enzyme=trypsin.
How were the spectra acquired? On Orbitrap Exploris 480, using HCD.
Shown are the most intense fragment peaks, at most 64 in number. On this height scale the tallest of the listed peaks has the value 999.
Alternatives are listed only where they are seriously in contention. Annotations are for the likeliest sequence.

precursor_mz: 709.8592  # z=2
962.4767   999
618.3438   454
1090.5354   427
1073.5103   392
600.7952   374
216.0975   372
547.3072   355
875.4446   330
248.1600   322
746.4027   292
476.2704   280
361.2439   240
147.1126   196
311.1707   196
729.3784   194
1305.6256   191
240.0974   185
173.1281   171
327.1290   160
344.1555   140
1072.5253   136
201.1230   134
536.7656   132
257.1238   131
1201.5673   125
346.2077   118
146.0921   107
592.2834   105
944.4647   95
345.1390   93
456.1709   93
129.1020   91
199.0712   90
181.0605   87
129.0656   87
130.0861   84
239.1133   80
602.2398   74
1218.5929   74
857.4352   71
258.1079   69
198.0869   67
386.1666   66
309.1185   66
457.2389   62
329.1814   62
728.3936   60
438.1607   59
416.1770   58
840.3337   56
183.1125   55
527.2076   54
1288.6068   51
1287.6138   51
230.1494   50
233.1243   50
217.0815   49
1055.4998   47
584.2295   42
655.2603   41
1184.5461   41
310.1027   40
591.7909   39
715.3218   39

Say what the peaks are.
129.1020 = y(1)-H2O; 130.0861 = y(1)-NH3; 147.1126 = y(1); 173.1281 = a(2); 183.1125 = b(2)-H2O; 198.0869 = int(SQ-H2O); 199.0712 = int(SE-H2O); 201.1230 = b(2); 216.0975 = int(SQ); 217.0815 = int(SE); 230.1494 = y(2)-H2O; 240.0974 = int(EQ-H2O); 248.1600 = y(2); 257.1238 = int(QQ); 258.1079 = int(EQ); 311.1707 = b(3)-H2O; 327.1290 = int(QSE-H2O); 329.1814 = b(3); 344.1555 = int(SQQ); 345.1390 = int(QSE); 361.2439 = y(3); 386.1666 = int(QAAD); 416.1770 = int(SEQA); 457.2389 = b(4); 476.2704 = y(4); 536.7656 = y(10)-H2O^2+; 547.3072 = y(5); 600.7952 = y(11)-H2O^2+; 618.3438 = y(6); 728.3936 = y(7)-H2O; 729.3784 = y(7)-NH3; 746.4027 = y(7); 857.4352 = y(8)-H2O; 875.4446 = y(8); 944.4647 = y(9)-H2O; 962.4767 = y(9); 1072.5253 = y(10)-H2O; 1073.5103 = y(10)-NH3; 1090.5354 = y(10); 1201.5673 = y(11)-NH3; 1218.5929 = y(11); 1287.6138 = y(12)-H2O; 1288.6068 = y(12)-NH3; 1305.6256 = y(12)

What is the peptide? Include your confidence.
ISQQSEQAADLTK, 0.99

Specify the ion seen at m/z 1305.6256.
Identity of m/z 1305.6256: y(12) - the last 12 residues (SQQSEQAADLTK), charge 1+.

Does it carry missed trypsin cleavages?
No missed cleavages.

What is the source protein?
Eukaryotic translation initiation factor 5B (AXG93_4242s1090, A0A176VVP8), residues 743 to 755; number of other genes with the same peptide: 1.